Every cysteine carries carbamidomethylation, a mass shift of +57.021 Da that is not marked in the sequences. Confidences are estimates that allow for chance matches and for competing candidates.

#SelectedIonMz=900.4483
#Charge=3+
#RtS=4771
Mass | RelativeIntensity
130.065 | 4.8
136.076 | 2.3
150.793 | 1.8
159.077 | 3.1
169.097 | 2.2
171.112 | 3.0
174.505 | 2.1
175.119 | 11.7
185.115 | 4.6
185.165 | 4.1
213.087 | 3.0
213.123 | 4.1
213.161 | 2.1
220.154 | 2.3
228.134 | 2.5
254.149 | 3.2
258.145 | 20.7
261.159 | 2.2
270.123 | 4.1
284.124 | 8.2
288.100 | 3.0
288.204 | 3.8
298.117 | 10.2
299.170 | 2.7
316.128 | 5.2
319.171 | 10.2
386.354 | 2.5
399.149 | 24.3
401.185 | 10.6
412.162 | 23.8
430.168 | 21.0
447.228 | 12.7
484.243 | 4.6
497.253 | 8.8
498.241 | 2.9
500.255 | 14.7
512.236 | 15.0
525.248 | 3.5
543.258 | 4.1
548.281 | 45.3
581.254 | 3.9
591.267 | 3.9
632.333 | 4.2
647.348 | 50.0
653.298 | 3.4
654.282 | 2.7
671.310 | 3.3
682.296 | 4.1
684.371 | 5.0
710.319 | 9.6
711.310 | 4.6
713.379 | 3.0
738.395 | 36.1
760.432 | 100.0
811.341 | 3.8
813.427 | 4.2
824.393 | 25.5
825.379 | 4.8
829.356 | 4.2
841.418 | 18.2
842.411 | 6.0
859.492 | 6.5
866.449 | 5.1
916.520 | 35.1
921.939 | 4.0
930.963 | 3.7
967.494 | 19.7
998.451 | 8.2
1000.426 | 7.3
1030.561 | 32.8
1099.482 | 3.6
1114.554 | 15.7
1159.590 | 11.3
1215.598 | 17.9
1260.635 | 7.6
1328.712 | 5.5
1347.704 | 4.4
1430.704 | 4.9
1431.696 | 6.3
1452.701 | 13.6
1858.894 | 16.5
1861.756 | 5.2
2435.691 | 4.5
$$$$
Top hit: EWNIQGLPADDLSTENGVIVTQGSR
Chance of being right: 99%
Mods: none | Formula: C115H183N33O42 | Calculated mass: 2698.3198 Da | Precursor mass error: +1.2 ppm | Bonds covered: 17 of 24 | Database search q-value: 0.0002 | Neutral mass: 2698.323 Da
Matched peaks: 169.097 = PA internal, 171.112 = GL internal, 175.119 = y1, 228.134 = NI internal, 284.124 = PAD internal, 298.117 = b2-H2O, 299.170 = IQG internal, 316.128 = b2, 319.171 = y3, 399.149 = PADD internal, 412.162 = b3-H2O, 430.168 = b3, 447.228 = y4, 512.236 = PADDL internal, 525.248 = b4-H2O, 543.258 = b4, 548.281 = y5, 647.348 = y6, 653.298 = b5-H2O, 654.282 = b5-NH3, 671.310 = b5, 710.319 = b6-H2O, 711.310 = b6-NH3, 760.432 = y7, 813.427 = a7, 824.393 = b7-NH3, 841.418 = b7, 859.492 = y8, 916.520 = y9, 1030.561 = y10, 1159.590 = y11, 1260.635 = y12, 1347.704 = y13, 1858.894 = y18

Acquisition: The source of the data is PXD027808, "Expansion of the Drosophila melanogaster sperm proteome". The sample is from Drosophila melanogaster. Enzymatic digestion was performed using trypsin. The spectra were recorded on Q Exactive.